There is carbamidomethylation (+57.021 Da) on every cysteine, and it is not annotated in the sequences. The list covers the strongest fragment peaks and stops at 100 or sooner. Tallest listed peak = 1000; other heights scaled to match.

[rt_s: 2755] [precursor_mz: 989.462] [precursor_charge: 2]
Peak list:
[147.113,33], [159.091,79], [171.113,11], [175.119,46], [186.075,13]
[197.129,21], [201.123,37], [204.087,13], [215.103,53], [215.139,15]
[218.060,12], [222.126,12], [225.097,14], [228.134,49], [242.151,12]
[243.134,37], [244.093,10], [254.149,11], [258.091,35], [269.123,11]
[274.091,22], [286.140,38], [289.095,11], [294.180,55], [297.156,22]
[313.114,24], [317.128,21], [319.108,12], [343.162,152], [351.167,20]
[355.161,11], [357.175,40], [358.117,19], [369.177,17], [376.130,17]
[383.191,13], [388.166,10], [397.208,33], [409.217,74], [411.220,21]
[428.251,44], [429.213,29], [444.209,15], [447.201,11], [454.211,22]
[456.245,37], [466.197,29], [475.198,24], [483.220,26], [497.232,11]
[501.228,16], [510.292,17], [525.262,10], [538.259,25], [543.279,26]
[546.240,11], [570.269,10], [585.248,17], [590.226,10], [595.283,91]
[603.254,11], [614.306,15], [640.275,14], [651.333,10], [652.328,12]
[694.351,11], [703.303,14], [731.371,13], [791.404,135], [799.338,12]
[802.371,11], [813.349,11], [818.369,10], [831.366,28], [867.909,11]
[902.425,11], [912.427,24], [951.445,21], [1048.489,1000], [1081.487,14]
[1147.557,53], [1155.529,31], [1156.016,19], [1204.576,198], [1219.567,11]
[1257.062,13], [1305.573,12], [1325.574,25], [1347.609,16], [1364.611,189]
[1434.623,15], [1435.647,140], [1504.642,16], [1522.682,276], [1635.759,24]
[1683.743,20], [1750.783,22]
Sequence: GAVDISACGVPCPVGEFSR 0.99
Mods: only the fixed ones
Monoisotopic mass: 1976.9084 Da
Explained intensity: 74%
Bond coverage: 15 of 18
Matched peaks:
mz,ion
171.113,AV internal
175.119,y1
197.129,VP internal
201.123,IS internal
215.103,VD internal
218.060,CG internal
228.134,b3
254.149,GVP internal
258.091,PC internal
286.140,AVD internal
289.095,ACG internal
317.128,CGV internal
319.108,SAC internal
343.162,b4
376.130,SACG internal
383.191,PVGE internal
388.166,ACGV internal
409.217,y3
428.251,a5
454.211,VPCP internal
456.245,b5
525.262,b6-H2O
538.259,y4
543.279,b6
595.283,y5
640.275,PCPVGE internal
694.351,y6
791.404,y7
813.349,b9-H2O
831.366,b9
912.427,b10-H2O
951.445,y8
1048.489,y9
1147.557,y10
1204.576,y11
1364.611,y12
1435.647,y13
1522.682,y14
1635.759,y15
1750.783,y16

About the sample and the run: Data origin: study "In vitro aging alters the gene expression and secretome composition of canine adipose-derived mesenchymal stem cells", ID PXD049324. This one is from Canis lupus familiaris. Experimental condition: strain: adipose-derived mesenchymal stem cells; material: secretome (conditioned culture medium); health: healthy donor; medium: serum-free DMEM low glucose, 48 h; extract: TCA/deoxycholate protein precipitation, trypsin digest. Cleavage enzyme: trypsin. Instrument | Q Exactive Plus.